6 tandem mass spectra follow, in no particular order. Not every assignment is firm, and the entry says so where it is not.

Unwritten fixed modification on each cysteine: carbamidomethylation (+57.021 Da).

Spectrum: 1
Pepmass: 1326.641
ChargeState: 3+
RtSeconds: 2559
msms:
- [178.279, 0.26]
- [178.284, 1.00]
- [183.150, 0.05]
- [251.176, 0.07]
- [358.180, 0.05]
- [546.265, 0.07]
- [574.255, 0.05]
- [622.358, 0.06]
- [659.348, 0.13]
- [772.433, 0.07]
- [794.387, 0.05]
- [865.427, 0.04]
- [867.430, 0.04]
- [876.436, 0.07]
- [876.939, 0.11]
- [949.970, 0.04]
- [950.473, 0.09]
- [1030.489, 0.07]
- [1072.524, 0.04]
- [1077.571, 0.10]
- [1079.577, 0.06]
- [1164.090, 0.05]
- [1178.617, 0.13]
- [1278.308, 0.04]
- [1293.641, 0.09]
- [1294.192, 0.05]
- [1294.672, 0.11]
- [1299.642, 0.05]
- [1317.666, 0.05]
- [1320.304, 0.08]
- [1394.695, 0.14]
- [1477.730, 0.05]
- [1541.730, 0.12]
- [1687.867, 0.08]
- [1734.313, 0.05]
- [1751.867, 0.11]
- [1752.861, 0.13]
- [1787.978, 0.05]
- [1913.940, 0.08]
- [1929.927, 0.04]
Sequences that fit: {"LQNKETGELKEQEVFMGDFPLM[+15.9949]TESGTFIINGAER isolated at M+3": 0.65, "LQN[+0.9840]KETGELKEQEVFMGDFPLM[+15.9949]TESGTFIINGAER isolated at M+2": 0.15, "LQ[+0.9840]NKETGELKEQEVFMGDFPLM[+15.9949]TESGTFIINGAER isolated at M+2": 0.05}
Annotated peaks (first sequence): {"1394.695": "y13+", "659.348": "y6+", "1752.861": "y16+ M+1", "1541.730": "y14+", "876.939": "y16++ M+1", "1751.867": "y16+", "1077.571": "y10+", "1293.641": "y12+", "950.473": "y17++ M+1", "1687.867": "y16-CH4SO+", "876.436": "y16++", "546.265": "y5+", "772.433": "y7+", "1030.489": "b18-NH3++", "1477.730": "y14-CH4SO+", "358.180": "PLM[+15.9949] internal", "949.970": "y17++", "867.430": "y16-H2O++"}

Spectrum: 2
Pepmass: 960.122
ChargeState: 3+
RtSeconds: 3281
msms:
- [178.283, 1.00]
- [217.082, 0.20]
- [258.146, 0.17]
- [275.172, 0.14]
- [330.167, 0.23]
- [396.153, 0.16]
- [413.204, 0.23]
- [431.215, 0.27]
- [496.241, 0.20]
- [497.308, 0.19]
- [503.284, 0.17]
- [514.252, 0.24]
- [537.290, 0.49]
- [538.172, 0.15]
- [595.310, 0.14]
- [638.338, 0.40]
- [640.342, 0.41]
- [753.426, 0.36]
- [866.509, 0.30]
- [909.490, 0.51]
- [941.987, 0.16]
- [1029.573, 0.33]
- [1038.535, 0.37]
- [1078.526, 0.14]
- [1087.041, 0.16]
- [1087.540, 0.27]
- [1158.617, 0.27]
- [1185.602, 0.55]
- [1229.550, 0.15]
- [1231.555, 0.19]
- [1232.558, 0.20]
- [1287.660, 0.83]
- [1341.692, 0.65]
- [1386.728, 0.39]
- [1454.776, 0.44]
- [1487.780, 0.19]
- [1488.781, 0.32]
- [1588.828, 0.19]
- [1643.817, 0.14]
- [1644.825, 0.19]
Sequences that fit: {"ENCTSIFNDENVLGVFEGTITPHQR isolated at M+1": 0.70, "EN[+0.9840]CTSIFNDENVLGVFEGTITPHQR": 0.15}
Annotated peaks (first sequence): {"1341.692": "y12+", "1185.602": "y10+", "909.490": "y8+", "537.290": "y4+", "1454.776": "y13+", "638.338": "y5+", "1038.535": "y9+", "1087.540": "y19++ M+1", "1087.041": "y19++", "1078.526": "y19-NH3++"}

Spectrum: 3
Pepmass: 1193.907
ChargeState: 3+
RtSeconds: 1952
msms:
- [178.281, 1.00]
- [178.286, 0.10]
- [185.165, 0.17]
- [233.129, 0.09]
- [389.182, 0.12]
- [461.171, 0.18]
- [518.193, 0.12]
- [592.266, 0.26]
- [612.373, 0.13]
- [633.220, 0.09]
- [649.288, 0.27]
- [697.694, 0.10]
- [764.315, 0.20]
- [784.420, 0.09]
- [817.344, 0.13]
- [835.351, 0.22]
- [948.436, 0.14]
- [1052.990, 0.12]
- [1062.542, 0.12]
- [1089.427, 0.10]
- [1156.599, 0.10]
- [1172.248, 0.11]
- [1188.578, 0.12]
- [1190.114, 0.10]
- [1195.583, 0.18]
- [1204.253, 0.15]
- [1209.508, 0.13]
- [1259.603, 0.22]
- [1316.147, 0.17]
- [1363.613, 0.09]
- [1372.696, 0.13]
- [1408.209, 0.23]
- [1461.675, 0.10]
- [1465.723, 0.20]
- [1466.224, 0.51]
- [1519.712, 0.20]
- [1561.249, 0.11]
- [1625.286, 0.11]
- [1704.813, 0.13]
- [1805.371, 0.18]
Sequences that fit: {"SNQGTCYNQRPIVSVGDEVVKGEILADGPSMEK isolated at M+2": 0.90}
Explained intensity: 30%
Stretches of unproven order: S1-R10, P11-V15, G16-V19, V20-E23, G28-K33
Annotated peaks: {"1466.224": "b27++ M+1", "1408.209": "b26++", "1259.603": "b23++", "1465.723": "b27++", "1316.147": "b24++", "1704.813": "b15+", "1372.696": "b25++", "817.344": "y8-NH3+", "1209.508": "b10+", "1052.990": "b19++", "389.182": "y3-H2O+"}

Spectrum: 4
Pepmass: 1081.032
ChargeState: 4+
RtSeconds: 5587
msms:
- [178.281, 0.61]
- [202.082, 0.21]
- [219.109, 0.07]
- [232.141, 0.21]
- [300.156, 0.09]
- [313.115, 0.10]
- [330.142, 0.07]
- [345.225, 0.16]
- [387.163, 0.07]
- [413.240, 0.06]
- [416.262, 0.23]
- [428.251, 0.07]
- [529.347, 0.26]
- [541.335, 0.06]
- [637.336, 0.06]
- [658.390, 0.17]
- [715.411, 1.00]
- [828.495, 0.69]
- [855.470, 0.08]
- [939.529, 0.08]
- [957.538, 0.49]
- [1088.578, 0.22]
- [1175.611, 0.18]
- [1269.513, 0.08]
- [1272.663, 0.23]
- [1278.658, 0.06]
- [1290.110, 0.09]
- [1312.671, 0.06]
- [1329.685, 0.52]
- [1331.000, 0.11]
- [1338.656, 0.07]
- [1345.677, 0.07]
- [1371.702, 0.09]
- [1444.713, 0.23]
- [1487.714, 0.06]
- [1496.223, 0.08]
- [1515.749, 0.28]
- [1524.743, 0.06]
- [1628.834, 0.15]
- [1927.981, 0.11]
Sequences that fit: {"SNQGTCYNQRPIVSVGDEVEKGEILADGPSM[+15.9949]EKGELALGR isolated at M+1": 0.45, "SNQGTCYN[+0.9840]QRPIVSVGDEVEKGEILADGPSM[+15.9949]EKGELALGR": 0.10}
Annotated peaks (first sequence): {"715.411": "y7+", "529.347": "y5+", "416.262": "y4+", "202.082": "b2+", "232.141": "y2+", "658.390": "y6+", "345.225": "y3+", "1331.000": "y37+++", "313.115": "b3-NH3+", "300.156": "GEI internal", "330.142": "b3+", "387.163": "b4+", "428.251": "KGEI internal", "413.240": "GEIL internal"}

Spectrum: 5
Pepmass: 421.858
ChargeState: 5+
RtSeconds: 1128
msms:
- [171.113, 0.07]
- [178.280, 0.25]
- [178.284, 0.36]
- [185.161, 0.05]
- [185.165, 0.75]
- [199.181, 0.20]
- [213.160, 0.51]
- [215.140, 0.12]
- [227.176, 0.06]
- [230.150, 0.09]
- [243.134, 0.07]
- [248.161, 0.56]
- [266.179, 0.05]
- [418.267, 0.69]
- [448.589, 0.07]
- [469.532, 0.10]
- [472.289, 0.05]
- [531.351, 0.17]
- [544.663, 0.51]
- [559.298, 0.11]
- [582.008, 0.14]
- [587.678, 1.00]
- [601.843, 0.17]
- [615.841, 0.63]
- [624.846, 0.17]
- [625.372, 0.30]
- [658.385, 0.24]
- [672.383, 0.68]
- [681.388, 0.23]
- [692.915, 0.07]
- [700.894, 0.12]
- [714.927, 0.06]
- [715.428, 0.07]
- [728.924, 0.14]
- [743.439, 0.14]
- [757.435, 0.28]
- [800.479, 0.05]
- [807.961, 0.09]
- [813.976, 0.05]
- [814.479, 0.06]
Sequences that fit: {"VLLEGNRPATGRPVLLGITK isolated at M+1": 0.90}
Explained intensity: 46%
Stretches of unproven order: V1-L2, L3-P13, V14-L15, T19-K20
Annotated peaks: {"185.165": "a2+", "418.267": "y4+", "672.383": "b13-H2O++", "248.161": "y2+", "213.160": "b2+", "681.388": "b13++", "199.181": "LL-CO internal", "531.351": "y5+", "582.008": "b17+++", "215.140": "IT internal", "230.150": "y2-H2O+", "171.113": "LG internal", "243.134": "LE internal", "227.176": "LL internal", "266.179": "y5++"}

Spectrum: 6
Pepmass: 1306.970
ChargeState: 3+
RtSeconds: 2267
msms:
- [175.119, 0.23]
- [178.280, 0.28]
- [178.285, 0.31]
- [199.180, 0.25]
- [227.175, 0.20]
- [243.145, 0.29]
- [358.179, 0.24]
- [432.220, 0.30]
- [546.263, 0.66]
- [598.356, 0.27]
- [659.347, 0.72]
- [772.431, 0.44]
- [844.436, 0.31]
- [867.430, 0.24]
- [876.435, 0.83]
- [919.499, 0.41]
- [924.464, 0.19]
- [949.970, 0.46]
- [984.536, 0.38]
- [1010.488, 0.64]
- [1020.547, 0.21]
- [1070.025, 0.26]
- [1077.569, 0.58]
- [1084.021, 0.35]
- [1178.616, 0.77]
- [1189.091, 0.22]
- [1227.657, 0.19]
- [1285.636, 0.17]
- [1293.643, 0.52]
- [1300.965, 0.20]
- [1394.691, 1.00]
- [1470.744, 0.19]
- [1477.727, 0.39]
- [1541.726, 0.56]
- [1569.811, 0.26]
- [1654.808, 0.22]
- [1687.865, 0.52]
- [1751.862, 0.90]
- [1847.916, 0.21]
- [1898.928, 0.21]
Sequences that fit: {"LINKETGEVKDQDVFMGDFPIM[+15.9949]TDTGTFIINGAER isolated at M+1": 0.99}
Explained intensity: 93%
Stretches of unproven order: N3-E5, T6-V9, K10-D11, Q12-D13, F15-M16, G17-D18, G32-E34
Annotated peaks: {"1394.691": "y13+", "1751.862": "y16+", "876.435": "y16++", "1178.616": "y11+", "659.347": "y6+", "546.263": "y5+", "1010.488": "b18++", "1077.569": "y10+", "1541.726": "y14+", "1687.865": "y16-CH4SO+", "1293.643": "y12+", "949.970": "y17++", "772.431": "y7+", "919.499": "y8+", "1477.727": "y14-CH4SO+", "984.536": "b9+", "1084.021": "b19++", "844.436": "y16-CH4SO++", "432.220": "y4+", "243.145": "NK internal", "598.356": "b5+", "1569.811": "b14+", "199.180": "a2+", "867.430": "y16-H2O++", "358.179": "PIM[+15.9949] internal", "175.119": "y1+", "1654.808": "y15+", "1189.091": "b21++", "1898.928": "y17+", "1020.547": "y9+", "1847.916": "b16+", "1300.965": "parent-NH3+++", "227.175": "b2+", "924.464": "b16++", "1470.744": "b13+", "1227.657": "b11+"}

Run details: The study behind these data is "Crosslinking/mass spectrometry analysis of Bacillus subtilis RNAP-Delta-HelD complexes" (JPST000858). Sulfo-SDA photo-crosslinking, SDS-PAGE band excision, in-gel digestion, StageTip desalting; 10% injected directly, 90% SEC-fractionated (Superdex Peptide); C18 nanoLC, Orbitrap Fusion Lumos DDA, HCD, charge 3-7+. Proteins were proteolysed with trypsin. Mass spectrometer used: Orbitrap Fusion Lumos.